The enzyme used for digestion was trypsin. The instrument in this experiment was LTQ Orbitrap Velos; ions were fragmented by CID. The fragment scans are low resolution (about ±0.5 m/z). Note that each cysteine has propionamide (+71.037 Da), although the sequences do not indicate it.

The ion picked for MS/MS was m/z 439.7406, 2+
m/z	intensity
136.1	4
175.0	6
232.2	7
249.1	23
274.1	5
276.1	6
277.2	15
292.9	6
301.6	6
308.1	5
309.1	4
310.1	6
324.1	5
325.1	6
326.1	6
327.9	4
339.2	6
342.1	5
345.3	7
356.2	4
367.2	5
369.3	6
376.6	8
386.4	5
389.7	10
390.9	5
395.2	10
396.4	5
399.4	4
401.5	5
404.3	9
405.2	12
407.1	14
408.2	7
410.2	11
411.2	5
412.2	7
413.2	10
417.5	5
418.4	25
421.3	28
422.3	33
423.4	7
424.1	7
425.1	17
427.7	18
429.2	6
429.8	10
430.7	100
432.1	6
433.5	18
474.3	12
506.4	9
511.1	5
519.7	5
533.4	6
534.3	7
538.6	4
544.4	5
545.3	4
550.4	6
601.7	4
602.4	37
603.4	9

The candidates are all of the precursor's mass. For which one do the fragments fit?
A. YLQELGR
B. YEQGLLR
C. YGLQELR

A, namely YLQELGR. Tally of matched b and y ions: 9 for A, 4 for B and 3 for C.

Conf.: fairly confident
Peak identities:
- 175.0: y(1)
- 232.2: y(2)
- 249.1: a(2)
- 277.2: b(2)
- 345.3: y(3)
- 405.2: b(3)
- 430.7: precursor-H2O^2
- 474.3: y(4)
- 534.3: b(4)
- 602.4: y(5)
- 603.4: y(5) M+1